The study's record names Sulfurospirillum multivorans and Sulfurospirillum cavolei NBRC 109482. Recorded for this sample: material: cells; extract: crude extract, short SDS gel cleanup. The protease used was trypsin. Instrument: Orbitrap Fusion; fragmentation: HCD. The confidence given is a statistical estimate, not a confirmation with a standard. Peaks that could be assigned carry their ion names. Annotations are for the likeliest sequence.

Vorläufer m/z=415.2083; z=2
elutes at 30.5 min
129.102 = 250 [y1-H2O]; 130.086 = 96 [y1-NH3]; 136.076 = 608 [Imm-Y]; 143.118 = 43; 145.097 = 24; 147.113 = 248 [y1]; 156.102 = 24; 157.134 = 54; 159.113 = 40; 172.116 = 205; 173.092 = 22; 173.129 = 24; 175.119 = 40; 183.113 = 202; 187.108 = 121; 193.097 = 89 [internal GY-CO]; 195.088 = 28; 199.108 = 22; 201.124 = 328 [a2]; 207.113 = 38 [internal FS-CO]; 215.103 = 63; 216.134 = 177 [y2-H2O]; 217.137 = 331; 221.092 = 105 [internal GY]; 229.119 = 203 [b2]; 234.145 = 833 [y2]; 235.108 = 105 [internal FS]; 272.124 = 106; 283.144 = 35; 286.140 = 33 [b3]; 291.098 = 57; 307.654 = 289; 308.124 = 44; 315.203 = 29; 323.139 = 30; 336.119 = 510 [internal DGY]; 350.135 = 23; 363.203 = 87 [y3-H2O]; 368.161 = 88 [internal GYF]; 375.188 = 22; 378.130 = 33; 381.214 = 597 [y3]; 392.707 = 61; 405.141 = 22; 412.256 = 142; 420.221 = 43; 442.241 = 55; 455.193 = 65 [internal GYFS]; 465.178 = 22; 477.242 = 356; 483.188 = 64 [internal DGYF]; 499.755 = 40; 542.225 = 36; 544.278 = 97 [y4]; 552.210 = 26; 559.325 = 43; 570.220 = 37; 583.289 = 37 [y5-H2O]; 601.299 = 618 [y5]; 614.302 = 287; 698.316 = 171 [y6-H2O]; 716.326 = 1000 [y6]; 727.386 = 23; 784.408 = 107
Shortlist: {"IDGYFSK": "firm"}
Mods: none
Chemical formula: C39H56N8O12
Explained intensity: 67%
Backbone bonds with an ion: 6 of 6
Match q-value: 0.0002
From protein: Hydrogenase-4 component B, membrane subunit (hyfB, A0AA86E077)
Location: 580-586
Organism: Sulfurospirillum multivorans